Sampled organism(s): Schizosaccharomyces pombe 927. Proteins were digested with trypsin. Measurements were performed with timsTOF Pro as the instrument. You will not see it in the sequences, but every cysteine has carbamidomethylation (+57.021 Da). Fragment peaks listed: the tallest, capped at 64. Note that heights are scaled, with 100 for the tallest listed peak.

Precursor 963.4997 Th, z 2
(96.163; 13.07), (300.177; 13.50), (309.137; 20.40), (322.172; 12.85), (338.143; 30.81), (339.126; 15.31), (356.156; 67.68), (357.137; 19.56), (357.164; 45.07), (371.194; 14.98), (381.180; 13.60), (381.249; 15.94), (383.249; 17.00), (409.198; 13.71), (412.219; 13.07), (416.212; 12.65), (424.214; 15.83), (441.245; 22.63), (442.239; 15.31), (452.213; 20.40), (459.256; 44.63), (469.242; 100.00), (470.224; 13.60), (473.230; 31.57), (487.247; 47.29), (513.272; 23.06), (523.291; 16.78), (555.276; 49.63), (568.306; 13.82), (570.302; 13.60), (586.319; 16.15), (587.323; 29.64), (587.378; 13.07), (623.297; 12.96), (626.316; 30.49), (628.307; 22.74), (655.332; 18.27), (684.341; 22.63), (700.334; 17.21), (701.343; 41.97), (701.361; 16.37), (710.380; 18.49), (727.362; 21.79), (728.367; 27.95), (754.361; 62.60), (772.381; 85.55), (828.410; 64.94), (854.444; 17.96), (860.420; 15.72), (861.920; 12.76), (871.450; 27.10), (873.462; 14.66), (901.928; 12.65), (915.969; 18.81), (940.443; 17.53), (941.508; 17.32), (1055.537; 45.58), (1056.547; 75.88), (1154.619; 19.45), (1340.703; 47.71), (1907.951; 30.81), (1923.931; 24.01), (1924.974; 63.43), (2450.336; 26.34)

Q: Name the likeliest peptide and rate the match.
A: ANSTIVDAVNITTAYASSK
Confidence: 99%

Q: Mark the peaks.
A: b4-H2O at 356.156; b4-NH3 at 357.137; NSTI internal at 416.212; a5 at 459.256; b5-H2O at 469.242; b5-NH3 at 470.224; b5 at 487.247; y5 at 555.276; b6-H2O at 568.306; b6 at 586.319; y6 at 626.316; b7 at 701.343; y7 at 727.362; b8 at 772.381; y8 at 828.410; b9 at 871.450; y10 at 1055.537; y11 at 1154.619

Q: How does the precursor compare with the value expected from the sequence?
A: m/z calculated: 963.4944. Resulting error: +5.5 ppm.

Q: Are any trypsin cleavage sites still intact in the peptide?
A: It has none.

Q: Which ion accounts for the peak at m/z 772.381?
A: m/z 772.381 is labelled b8, which refers to the first 8 residues (ANSTIVDA), charge 1+.

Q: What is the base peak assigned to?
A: m/z 469.242 = b5-H2O; the first 5 residues (ANSTI), charge 1+ after loss of water.